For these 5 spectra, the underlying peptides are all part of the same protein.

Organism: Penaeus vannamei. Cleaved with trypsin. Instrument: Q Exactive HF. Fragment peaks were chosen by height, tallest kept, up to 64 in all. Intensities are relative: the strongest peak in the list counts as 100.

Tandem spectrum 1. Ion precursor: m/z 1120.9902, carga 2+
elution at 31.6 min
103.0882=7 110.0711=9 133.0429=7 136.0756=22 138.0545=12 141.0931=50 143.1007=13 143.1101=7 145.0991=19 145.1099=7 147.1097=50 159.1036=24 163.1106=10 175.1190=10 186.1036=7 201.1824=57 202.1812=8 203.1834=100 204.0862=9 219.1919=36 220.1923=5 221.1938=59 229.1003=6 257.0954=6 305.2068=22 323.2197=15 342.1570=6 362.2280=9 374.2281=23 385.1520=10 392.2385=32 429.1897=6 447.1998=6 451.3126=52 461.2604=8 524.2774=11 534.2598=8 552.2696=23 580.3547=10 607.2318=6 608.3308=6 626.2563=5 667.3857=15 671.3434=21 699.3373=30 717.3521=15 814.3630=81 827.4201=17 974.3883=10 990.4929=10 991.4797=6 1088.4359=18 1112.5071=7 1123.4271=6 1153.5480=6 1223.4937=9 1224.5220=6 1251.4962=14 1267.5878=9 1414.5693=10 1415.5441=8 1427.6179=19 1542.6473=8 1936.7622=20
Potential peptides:
  [iTRAQ8plex]-SC[Carbamidomethyl]FN[Deamidated]C[Carbamidomethyl]NYYC[Carbamidomethyl]SEK[iTRAQ8plex] [very strong, 99%]
Labelled peaks: 814.36 [b4], 451.31 [y1], 392.24 [b1], 699.34 [b3], 552.27 [b2], 136.08 [imm(Y)], 671.34 [a3], 1427.62 [y8], 1088.44 [b6], 827.42 [y4], 667.39 [y3], 1251.50 [b7], 524.28 [a2], 580.35 [y2], 1414.57 [b8], 990.49 [y5], 974.39 [b5], 1223.49 [a7], 1267.59 [y7], 534.26 [b2-H2O], 1542.65 [y9], 133.04 [imm(C(cam))], 1153.55 [y6]

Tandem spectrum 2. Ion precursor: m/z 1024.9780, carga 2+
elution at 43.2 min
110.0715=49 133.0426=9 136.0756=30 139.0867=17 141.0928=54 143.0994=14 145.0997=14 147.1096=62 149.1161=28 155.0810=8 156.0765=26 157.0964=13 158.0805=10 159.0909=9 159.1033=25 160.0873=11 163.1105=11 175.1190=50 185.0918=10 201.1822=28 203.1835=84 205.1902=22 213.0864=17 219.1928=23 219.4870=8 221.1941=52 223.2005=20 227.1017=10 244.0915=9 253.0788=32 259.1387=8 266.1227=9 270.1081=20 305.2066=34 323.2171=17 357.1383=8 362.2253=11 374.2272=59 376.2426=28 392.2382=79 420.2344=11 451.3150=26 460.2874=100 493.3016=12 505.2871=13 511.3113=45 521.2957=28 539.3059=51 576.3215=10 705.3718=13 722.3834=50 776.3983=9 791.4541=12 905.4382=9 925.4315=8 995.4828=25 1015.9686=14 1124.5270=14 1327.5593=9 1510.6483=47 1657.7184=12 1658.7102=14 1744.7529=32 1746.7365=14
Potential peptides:
  [iTRAQ8plex]-SFPC[Carbamidomethyl]EEGTDFDALTR [very strong, 99%]
Labelled peaks: 460.29 [y4], 392.24 [b1], 539.31 [b2], 722.38 [y6], 175.12 [y1], 1510.65 [y13], 511.31 [a2], 521.30 [b2-H2O], 995.48 [y9], 1124.53 [y10], 1015.97 [p-H2O++], 1658.71 [y14 iso1], 1657.72 [y14], 133.04 [imm(C(cam))], 1327.56 [b9], 259.14 [y2-NH3], 925.43 [b5]

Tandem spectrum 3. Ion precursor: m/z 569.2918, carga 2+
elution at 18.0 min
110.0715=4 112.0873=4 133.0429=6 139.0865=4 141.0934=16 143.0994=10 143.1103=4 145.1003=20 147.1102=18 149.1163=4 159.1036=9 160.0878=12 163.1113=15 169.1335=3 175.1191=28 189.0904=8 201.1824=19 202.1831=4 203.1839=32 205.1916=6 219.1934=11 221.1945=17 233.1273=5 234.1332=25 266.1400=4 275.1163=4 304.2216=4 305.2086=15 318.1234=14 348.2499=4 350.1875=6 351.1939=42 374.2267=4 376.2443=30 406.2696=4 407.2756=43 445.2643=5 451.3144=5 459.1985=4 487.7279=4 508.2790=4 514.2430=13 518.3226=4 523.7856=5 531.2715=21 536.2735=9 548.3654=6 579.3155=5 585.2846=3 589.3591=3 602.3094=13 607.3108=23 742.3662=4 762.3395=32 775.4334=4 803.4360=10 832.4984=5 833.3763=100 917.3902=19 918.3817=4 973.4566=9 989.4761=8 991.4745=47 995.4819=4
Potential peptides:
  [iTRAQ8plex]-AC[Carbamidomethyl]APVC[Carbamidomethyl]R [strong, 95%]
Labelled peaks: 762.34 [y6], 376.24 [b1], 175.12 [y1], 607.31 [b3], 531.27 [y4], 318.12 [y2-NH3], 514.24 [y4-NH3], 602.31 [y5], 803.44 [b5], 536.27 [b2], 133.04 [imm(C(cam))], 579.32 [a3], 348.25 [a1], 112.09 [imm(R-NH3)], 266.14 [y4++], 508.28 [a2], 585.28 [y5-NH3]

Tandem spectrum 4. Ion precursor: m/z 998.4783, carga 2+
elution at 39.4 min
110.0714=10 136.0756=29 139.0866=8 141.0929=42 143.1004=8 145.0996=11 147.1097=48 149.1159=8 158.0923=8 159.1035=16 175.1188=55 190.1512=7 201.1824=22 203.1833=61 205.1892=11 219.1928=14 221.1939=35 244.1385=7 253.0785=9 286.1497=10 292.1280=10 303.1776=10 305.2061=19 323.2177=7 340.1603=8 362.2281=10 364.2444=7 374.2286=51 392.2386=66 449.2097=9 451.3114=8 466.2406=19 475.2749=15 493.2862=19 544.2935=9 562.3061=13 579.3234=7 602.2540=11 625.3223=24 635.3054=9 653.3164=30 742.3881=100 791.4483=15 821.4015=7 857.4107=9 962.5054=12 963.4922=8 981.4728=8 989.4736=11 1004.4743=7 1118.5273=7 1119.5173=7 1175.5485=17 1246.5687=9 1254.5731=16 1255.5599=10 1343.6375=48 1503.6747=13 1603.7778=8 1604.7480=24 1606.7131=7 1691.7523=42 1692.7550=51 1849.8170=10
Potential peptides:
  [iTRAQ8plex]-STC[Carbamidomethyl]PAGNFDYIYQR [very strong, 99%]
Labelled peaks: 742.39 [y5], 392.24 [b1], 175.12 [y1], 1343.64 [y11], 653.32 [b3], 136.08 [imm(Y)], 1604.75 [y13], 625.32 [a3], 466.24 [y3], 493.29 [b2], 1175.55 [y9], 1254.57 [b9], 475.27 [b2-H2O], 1503.67 [y12], 562.31 [y4-NH3], 989.47 [p-H2O++], 602.25 [internal PAGNFD], 303.18 [y2], 286.15 [y2-NH3], 292.13 [internal YQ], 449.21 [y3-NH3], 635.31 [b3-H2O], 857.41 [y6], 1246.57 [y10], 340.16 [internal PAGN], 158.09 [y1-NH3], 364.24 [a1], 1004.47 [y7], 579.32 [y4], 821.40 [b5], 1118.53 [y8]

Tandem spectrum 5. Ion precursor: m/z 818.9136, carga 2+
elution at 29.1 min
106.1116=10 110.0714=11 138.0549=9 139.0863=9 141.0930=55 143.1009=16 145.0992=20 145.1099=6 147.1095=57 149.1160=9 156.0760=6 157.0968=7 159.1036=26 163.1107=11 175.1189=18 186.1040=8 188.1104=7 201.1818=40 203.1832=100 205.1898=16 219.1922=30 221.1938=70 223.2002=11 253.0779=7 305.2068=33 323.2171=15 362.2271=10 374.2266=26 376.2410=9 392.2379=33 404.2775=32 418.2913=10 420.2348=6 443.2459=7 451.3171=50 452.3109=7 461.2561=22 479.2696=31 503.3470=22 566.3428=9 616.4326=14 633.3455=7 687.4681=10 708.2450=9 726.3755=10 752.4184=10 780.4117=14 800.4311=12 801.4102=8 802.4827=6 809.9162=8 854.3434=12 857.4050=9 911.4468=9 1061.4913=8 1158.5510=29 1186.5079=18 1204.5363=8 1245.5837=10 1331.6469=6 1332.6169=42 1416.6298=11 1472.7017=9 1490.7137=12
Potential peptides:
  [iTRAQ8plex]-SSPGFMC[Carbamidomethyl]DK[iTRAQ8plex] [very strong, 99%]
Labelled peaks: 451.32 [y1], 392.24 [b1], 479.27 [b2], 1158.55 [y7], 461.26 [b2-H2O], 1186.51 [b8], 780.41 [b5], 726.38 [y3], 752.42 [a5], 1245.58 [y8], 708.25 [internal PGFMC[Carbamidomethyl]D], 566.34 [y2], 911.45 [b6], 857.41 [y4], 809.92 [p-H2O++], 1061.49 [y6], 633.35 [b4]

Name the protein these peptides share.
Peritrophin-44-like protein (C7M84_000705, A0A3R7PRT5).

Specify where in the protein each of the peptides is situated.
ACAPVCR (22-28), SFPCEEGTDFDALTR (63-77), SSPGFMCDK (83-91), SCFNCNYYCSEK (92-103), STCPAGNFDYIYQR (188-201).

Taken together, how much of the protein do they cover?
That is 57 of 219 residues, so 26%.